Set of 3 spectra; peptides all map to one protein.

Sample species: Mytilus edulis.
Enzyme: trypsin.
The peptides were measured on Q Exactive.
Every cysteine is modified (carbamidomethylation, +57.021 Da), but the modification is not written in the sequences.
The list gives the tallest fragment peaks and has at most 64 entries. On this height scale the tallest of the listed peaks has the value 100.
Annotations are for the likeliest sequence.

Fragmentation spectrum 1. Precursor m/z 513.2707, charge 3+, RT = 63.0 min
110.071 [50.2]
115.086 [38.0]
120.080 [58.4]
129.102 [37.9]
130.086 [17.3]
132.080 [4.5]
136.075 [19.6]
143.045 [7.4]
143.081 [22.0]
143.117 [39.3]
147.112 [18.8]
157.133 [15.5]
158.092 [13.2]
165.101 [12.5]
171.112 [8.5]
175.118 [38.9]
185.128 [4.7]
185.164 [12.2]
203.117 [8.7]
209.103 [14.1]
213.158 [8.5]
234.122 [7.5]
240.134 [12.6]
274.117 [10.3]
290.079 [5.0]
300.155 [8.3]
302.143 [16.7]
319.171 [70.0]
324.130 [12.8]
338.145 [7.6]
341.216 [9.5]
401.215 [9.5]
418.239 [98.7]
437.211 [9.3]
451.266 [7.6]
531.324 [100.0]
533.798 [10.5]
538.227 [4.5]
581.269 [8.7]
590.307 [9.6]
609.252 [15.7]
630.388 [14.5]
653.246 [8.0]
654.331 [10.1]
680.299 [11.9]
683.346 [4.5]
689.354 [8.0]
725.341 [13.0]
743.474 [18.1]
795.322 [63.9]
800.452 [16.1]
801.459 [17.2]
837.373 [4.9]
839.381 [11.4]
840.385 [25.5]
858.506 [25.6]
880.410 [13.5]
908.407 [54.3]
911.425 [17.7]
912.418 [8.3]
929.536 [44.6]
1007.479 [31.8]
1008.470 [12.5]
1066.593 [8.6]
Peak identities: 175.12 = y1+ +R | 319.17 = y3+ +GS | 418.24 = y4+ +V | 531.32 = y5+ +I | 630.39 = y6+ +V | 743.47 = y7+ +L | 858.51 = y8+ +D | 929.54 = y9+ +A | 1066.59 = y10+ +H | 533.80 = y10++ | 143.08 = b2+ +AA | 680.30 = b7+ | 795.32 = b8+ +D | 908.41 = b9+ +L | 1007.48 = b10+ +V | 158.09 = y1-NH3+ | 302.14 = y3-NH3+ | 401.22 = y4-NH3+ | 689.35 = y13-H2O++ | 115.09 = a2+ | 880.41 = a9+ | 185.16 = int. LV-CO | 209.10 = int. AH | 213.16 = int. LV | 300.16 = int. ADL | 324.13 = int. HAD | 338.15 = int. EAH | 437.21 = int. HADL | 110.07 = Imm-H
What it could be:
  AAEEAHADLVIVGSR (0.99)

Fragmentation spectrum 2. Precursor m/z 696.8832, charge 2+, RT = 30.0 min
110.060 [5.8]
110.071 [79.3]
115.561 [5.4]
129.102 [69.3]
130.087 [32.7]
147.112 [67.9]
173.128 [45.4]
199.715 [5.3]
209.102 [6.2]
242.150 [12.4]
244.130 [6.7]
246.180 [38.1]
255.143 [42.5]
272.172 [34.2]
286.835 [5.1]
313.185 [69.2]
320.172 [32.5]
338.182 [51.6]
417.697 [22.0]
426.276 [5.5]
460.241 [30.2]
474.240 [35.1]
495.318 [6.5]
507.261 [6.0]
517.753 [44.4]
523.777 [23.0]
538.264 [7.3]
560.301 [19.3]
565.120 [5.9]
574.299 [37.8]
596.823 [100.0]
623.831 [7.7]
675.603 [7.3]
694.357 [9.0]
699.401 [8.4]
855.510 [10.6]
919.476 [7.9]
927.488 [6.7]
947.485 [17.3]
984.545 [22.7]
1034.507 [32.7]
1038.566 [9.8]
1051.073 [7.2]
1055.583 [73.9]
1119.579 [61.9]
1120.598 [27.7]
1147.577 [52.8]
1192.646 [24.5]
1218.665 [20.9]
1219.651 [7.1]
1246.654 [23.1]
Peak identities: 147.11 = y1+ +K | 246.18 = y2+ +V | 699.40 = y7+ | 855.51 = y8+ +R | 984.55 = y9+ +E | 1055.58 = y10+ +A | 1192.65 = y11+ +H | 596.82 = y11++ | 338.18 = b3+ +SIH | 538.26 = b5+ +AE | 694.36 = b6+ +R | 1034.51 = b10+ | 517.75 = b10++ | 1147.58 = b11+ +I | 574.30 = b11++ | 1246.65 = b12+ +V | 623.83 = b12++ | 129.10 = y1-H2O+ | 130.09 = y1-NH3+ | 1038.57 = y10-NH3+ | 320.17 = b3-H2O+ | 173.13 = a2+ | 1218.67 = a12+ | 209.10 = int. HA | 110.07 = Imm-H
What it could be:
  SIHAERPGEGIVK (0.99)

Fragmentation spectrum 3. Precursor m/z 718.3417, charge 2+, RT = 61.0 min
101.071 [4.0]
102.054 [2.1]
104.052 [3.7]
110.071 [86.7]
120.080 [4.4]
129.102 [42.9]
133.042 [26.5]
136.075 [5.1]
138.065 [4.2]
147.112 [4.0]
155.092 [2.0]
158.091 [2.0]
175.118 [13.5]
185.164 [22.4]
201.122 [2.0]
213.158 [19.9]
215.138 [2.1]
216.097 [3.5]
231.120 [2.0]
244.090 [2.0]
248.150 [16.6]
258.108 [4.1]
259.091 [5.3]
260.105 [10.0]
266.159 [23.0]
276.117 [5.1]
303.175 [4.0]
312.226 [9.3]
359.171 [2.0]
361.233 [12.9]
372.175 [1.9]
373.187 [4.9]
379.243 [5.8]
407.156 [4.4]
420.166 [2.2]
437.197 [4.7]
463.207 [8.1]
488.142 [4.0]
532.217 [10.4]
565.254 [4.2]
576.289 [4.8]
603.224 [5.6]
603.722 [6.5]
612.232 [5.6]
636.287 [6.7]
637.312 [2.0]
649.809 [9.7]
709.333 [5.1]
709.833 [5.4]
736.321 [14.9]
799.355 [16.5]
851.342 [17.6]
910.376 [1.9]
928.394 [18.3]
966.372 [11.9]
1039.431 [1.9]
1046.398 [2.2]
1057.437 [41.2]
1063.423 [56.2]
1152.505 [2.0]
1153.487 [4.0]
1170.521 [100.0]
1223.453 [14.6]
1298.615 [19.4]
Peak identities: 175.12 = y1+ +R | 437.20 = y3+ +MM | 565.25 = y4+ +Q | 636.29 = y5+ +A | 799.36 = y6+ +Y | 928.39 = y7+ +E | 1057.44 = y8+ +E | 1170.52 = y9+ +L | 1298.62 = y10+ +K | 649.81 = y10++ | 266.16 = b2+ +HK | 379.24 = b3+ +L | 158.09 = y1-NH3+ | 420.17 = y3-NH3+ | 910.38 = y7-H2O+ | 1039.43 = y8-H2O+ | 1152.51 = y9-H2O+ | 1153.49 = y9-NH3+ | 248.15 = b2-H2O+ | 361.23 = b3-H2O+ | 709.33 = p-H2O++ | 709.83 = p-NH3++ | 259.09 = int. EE | 260.11 = int. QM | 372.18 = int. LEE | 101.07 = Imm-Q | 102.05 = Imm-E | 104.05 = Imm-M | 110.07 = Imm-H | 136.08 = Imm-Y
What it could be:
  HKLEEYAQMMR (0.99)

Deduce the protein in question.
UspA domain-containing protein (MEDL_14608, A0A8S3QYF4).

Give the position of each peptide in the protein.
HKLEEYAQMMR (82-92), SIHAERPGEGIVK (102-114), AAEEAHADLVIVGSR (115-129).

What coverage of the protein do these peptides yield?
The peptides cover 39 of the 179 residues, i.e. 22%.